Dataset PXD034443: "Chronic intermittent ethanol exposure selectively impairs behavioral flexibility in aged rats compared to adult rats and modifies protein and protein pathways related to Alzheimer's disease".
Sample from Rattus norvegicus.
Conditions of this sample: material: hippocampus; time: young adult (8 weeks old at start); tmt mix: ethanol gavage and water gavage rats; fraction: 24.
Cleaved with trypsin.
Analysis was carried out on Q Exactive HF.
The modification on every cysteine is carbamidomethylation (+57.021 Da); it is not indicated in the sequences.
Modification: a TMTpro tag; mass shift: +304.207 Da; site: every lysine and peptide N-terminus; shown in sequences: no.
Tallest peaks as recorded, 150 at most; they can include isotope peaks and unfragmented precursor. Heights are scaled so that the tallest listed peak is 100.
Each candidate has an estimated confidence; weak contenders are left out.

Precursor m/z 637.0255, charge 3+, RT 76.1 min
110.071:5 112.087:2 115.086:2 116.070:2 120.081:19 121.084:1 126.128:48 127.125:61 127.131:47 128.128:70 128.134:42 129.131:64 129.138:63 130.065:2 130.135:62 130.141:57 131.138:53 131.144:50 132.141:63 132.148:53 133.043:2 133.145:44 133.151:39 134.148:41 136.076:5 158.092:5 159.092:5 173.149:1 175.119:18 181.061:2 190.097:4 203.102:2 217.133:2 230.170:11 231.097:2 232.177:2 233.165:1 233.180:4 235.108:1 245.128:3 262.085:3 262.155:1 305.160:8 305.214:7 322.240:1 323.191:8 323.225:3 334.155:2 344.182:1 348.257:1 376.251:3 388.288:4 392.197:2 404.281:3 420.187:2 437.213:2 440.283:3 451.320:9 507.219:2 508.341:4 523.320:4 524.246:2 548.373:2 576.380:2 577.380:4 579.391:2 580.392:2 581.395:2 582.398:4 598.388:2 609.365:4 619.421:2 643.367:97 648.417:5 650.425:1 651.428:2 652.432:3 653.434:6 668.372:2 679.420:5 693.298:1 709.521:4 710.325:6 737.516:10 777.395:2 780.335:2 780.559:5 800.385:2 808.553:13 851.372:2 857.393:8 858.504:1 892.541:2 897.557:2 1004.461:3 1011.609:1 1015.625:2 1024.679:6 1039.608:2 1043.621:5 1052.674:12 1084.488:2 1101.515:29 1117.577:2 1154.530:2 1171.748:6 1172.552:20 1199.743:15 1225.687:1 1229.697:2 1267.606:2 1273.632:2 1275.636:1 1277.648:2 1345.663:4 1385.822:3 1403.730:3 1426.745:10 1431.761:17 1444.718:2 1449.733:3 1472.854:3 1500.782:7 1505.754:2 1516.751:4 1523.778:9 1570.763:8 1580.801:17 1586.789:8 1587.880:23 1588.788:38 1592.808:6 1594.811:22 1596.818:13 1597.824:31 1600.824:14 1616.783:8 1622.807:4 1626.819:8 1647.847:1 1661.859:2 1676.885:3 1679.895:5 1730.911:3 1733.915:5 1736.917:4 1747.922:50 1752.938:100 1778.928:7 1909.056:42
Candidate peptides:
#1 KAPFFWSDFR (0.99)
Modifications: only the fixed ones
Calculated monoisotopic mass: 1908.0543 Da
Intensity explained: 62%
Backbone bonds with an ion: 9 of 9
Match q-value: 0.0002
From protein: Sodium-driven chloride bicarbonate exchanger (Slc4a10, Q80ZA5)
Position in protein: 492-501
Organism: Rattus norvegicus
Precursor neutral mass: 1908.055 Da
Labelled peaks: 112.09 (imm R-NH3), 120.08 (imm F), 121.08 (imm F isotope), 126.13 (tag reporter), 127.13 (tag reporter), 127.13 (tag reporter), 128.13 (tag reporter), 128.13 (tag reporter), 129.13 (tag reporter), 129.14 (tag reporter), 130.14 (tag reporter), 130.14 (tag reporter), 131.14 (tag reporter), 131.14 (tag reporter), 132.14 (tag reporter), 132.15 (tag reporter), 133.15 (tag reporter), 133.15 (tag reporter), 134.15 (tag reporter), 158.09 (y1-NH3), 159.09 (imm W), 175.12 (y1), 305.16 (y2-NH3), 305.21 (cleaved tag), 392.20 (internal-PFF), 420.19 (y3-NH3), 437.21 (y3), 507.22 (y4-NH3), 524.25 (y4), 693.30 (y5-NH3), 709.52 (a1), 710.33 (y5), 737.52 (b1), 780.34 (internal-PFFWSD), 780.56 (a2), 808.55 (b2), 857.39 (y6), 1004.46 (y7), 1024.68 (a4), 1052.67 (b4), 1084.49 (y8-NH3), 1101.52 (y8), 1171.75 (a5), 1172.55 (y9), 1199.74 (b5), 1385.82 (b6), 1472.85 (b7), 1587.88 (b8), 1909.06 (precursor)